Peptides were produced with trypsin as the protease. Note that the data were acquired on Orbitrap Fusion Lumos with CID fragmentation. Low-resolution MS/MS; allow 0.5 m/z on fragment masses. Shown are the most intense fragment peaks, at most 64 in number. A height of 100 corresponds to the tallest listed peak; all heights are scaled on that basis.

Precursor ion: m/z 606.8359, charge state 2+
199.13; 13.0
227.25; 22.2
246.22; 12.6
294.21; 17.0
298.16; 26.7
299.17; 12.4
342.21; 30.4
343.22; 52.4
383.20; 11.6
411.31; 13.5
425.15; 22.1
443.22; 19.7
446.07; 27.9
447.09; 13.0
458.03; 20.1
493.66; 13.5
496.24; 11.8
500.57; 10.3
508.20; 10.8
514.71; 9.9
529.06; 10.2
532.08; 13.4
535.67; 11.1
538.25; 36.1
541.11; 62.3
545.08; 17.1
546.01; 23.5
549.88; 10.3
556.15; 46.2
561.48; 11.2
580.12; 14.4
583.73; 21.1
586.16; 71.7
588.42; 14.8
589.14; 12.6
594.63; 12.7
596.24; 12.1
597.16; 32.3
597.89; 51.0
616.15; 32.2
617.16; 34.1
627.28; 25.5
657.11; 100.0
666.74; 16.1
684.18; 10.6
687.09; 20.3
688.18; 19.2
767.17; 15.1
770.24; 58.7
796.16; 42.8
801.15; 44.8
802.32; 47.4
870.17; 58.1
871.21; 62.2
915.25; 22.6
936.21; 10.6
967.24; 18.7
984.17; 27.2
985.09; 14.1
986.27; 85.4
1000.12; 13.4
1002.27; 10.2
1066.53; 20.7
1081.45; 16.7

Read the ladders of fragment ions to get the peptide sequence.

The precursor is at m/z 606.8359, its charge is 2+, and its neutral mass is 1211.657 Da.

The y-ion series, read from the C-terminus, with a start of 19.018 (water plus a proton):
y2 246.22: +227.20 = maybe A + R, or K/Q + V, or L/I + N; order not shown
y3 343.22: +97.00 = P
y4 458.03: +114.81 = D
y5 529.06: +71.03 = A
y6 586.16: +57.10 = G
y7 657.11: +70.95 = A
y8 770.24: +113.13 = L/I
y9 871.21: +100.97 = T
y11 1081.45: +210.24 = maybe L/I + P; order not shown
Gap from the last y ion to MH+: 131.21 = M

b series, reading in from the N-terminus, initial value a proton (1.007):
b 342.21: +341.20 = maybe C(+125.05) + L/I; order not shown
b 443.22: +101.01 = T
b 556.15: +112.93 = L/I
b 627.28: +71.13 = A
b 684.18: +56.90 = G
b 870.17: +185.99 = maybe W, or A + D, or E + G, or S + V; order not shown
b 967.24: +97.07 = P
b 1066.53: +99.29 = V
Gap between the last b ion and the whole peptide (MH+, less water): 128.12 = K/Q

Reading, N- to C-terminus: M(210.24 Da)TLAGADPV(K/Q) (unresolved stretches are given as masses). Each L may be isoleucine.

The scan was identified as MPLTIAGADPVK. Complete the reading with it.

210.24 Da is PL, whose residues add up to 210.137.
Its calculated mass is 1211.658 Da, and the precursor gives 1211.657.

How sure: 0.99
Peak annotations:
ion	m/z
y_2	246.22
b_3	342.21
y_3	343.22
b_4-H2O	425.15
b_4	443.22
y_4	458.03
y_5	529.06
b_5-H2O	538.25
y_11 2+	541.11
b_5	556.15
y_6	586.16
prec-H2O 2+	597.89
b_6	627.28
y_7	657.11
b_7	684.18
y_8	770.24
b_9	870.17
y_9	871.21
b_10	967.24
b_11	1066.53
y_11	1081.45